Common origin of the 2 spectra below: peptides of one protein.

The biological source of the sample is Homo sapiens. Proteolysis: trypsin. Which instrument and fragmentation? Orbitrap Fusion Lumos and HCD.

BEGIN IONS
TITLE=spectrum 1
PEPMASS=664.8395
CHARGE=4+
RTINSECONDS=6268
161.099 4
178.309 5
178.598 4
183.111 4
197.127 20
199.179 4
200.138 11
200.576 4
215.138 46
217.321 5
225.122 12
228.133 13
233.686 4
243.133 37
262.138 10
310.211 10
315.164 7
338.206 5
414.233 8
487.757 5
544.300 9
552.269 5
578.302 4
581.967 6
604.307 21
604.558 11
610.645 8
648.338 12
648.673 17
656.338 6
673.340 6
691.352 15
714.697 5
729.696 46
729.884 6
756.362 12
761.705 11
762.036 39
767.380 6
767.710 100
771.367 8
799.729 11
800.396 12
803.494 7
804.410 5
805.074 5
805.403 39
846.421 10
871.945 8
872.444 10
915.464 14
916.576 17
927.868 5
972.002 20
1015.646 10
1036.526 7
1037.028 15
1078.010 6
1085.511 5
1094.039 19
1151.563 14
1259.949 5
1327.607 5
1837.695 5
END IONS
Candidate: ELINN[+0.9840]ELSHFLEEIKEQEVVDK
Probability: 0.85
Close rivals: ELIN[+0.9840]NELSHFLEEIKEQEVVDK - 0.10
The peaks do not settle the modification site.
Annotated peaks for the leading candidate: 200.14 = int IN-CO, 215.14 = a2, 225.12 = b2-H2O, 228.13 = int IN, 243.13 = b2, 262.14 = y2, 338.21 = b3-H2O, 487.76 = y8++, 544.30 = y9++, 604.31 = b15+++, 610.65 = y15+++, 648.34 = y16+++, 648.67 = y16+++ iso1, 673.34 = y11++, 691.35 = y17+++, 729.70 = y18+++, 729.88 = y12++, 767.71 = y19+++, 805.40 = y20+++, 846.42 = y7, 871.95 = y14++, 872.44 = y14++ iso1, 915.46 = y15++, 972.00 = y16++, 1036.53 = y17++, 1037.03 = y17++ iso1, 1094.04 = y18++

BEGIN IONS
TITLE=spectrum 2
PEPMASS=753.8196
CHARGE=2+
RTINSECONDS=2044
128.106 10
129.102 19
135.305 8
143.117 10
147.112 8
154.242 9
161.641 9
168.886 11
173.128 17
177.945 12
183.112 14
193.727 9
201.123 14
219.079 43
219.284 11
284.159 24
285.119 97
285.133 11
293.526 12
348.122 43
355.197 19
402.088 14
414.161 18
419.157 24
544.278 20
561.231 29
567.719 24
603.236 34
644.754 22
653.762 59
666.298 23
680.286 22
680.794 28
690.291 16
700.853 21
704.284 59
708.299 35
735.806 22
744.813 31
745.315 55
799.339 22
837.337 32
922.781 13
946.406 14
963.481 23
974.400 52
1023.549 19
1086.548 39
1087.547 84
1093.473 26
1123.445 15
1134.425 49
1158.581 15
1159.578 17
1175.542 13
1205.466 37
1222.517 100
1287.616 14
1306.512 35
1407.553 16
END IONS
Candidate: VTTAC[+57.0215]HEFFEHE
Probability: 0.99
Close rivals: none
Annotated peaks: 173.13 = a2, 183.11 = b2-H2O, 201.12 = b2, 284.16 = b3-H2O, 285.12 = y2, 355.20 = b4-H2O, 414.16 = y3, 561.23 = y4, 567.72 = y8++, 603.24 = y9++, 644.75 = y10-H2O++, 653.76 = y10++, 680.29 = b11++, 680.79 = b11++ iso1, 690.29 = y5-H2O, 704.28 = y11++, 708.30 = y5, 744.81 = precursor-H2O++, 745.32 = precursor-H2O++ iso1, 799.34 = b7, 837.34 = y6, 946.41 = b8, 974.40 = y7, 1093.47 = b9, 1134.43 = y8, 1205.47 = y9, 1222.52 = b10, 1306.51 = y10, 1407.55 = y11

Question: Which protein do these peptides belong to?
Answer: Protein S100-B (S100B, P04271).

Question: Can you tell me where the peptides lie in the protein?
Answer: ELINNELSHFLEEIKEQEVVDK (35-56), VTTACHEFFEHE (81-92).

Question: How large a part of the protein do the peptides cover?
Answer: Residue count: 34 covered of 92 total (37%).